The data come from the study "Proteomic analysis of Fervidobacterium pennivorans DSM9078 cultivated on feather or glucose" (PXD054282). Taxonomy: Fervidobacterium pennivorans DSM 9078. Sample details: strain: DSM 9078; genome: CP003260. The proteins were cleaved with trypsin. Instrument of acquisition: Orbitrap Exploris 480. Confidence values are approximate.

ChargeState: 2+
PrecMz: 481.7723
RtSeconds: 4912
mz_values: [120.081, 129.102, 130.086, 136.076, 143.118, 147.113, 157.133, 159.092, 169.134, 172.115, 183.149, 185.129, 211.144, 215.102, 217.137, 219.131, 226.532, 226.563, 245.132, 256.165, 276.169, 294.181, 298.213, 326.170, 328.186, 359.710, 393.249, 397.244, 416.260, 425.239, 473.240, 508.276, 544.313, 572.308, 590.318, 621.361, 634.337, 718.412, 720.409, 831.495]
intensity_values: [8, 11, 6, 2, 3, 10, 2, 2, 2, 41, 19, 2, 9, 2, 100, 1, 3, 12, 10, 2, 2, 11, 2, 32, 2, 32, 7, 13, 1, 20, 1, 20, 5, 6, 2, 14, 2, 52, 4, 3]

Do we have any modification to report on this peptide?
None.

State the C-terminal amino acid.
Lysine, i.e. K.

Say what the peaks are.
imm F: 120.081
y1-H2O: 129.102
y1-NH3: 130.086
y1: 147.113
internal LP-CO: 183.149
internal LP: 211.144
internal DV: 215.102
a2: 217.137
b2: 245.132
y2-H2O: 276.169
y2: 294.181
internal PID: 326.170
internal IDV: 328.186
y6++: 359.710
y3: 393.249
internal PIDV: 425.239
y4: 508.276
internal PIDVF: 572.308
y5: 621.361
y6: 718.412
y7: 831.495

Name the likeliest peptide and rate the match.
{"MLPIDVFK": "99%"}

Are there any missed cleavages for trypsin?
No, none.

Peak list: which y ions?
y1, y2, y3, y4, y5, y6 and y7.

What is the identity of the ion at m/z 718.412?
m/z 718.412: y6, the last 6 residues (PIDVFK), charge 1+.